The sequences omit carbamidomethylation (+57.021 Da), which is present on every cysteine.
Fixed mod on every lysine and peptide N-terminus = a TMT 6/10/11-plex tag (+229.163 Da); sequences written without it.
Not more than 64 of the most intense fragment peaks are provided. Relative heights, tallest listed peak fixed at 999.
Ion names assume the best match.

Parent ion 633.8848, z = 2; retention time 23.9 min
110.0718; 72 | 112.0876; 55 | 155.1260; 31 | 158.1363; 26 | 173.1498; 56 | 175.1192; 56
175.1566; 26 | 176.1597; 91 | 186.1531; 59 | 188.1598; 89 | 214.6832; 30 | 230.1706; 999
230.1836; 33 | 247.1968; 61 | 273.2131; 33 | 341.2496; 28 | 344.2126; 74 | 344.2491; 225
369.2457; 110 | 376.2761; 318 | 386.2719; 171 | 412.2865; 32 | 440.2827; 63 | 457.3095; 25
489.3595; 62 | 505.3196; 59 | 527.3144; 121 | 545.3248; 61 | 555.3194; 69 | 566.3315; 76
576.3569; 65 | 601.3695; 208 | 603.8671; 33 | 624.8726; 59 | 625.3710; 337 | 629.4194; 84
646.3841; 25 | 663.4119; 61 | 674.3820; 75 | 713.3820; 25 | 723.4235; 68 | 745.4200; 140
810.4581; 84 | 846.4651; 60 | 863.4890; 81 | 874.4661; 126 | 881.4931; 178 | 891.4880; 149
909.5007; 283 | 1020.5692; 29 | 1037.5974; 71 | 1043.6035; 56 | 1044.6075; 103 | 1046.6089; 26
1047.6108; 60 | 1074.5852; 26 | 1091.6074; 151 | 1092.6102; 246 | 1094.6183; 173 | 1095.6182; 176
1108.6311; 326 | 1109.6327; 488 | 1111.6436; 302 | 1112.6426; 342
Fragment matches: [(112.0876, "immonium R-17"), (230.1706, "cleaved tag"), (376.2761, "y1"), (386.2719, "b1"), (440.2827, "b2-17"), (457.3095, "b2"), (505.3196, "y2"), (527.3144, "b3-17"), (576.3569, "y3"), (624.8726, "precursor-18^2"), (625.3710, "precursor-17^2"), (674.3820, "b4-17"), (723.4235, "y4"), (745.4200, "b5-17"), (810.4581, "y5"), (863.4890, "y6-18"), (874.4661, "b6-17"), (881.4931, "y6"), (891.4880, "b6")]
Hits:
- RASFAEK: 0.99
Precursor mass error: +4.2 ppm; Explained intensity: 40%; Protein match: Plectin (Plec, Q9QXS1); Position in protein: 1727-1733; Taxon: Mus musculus; Observed mass: 1265.755 Da; Stretches of unproven order: none

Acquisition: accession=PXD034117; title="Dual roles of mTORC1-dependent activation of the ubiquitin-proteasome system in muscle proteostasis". Taxonomy: Mus musculus. The proteins were cleaved with trypsin. Note that the instrument was Q Exactive HF.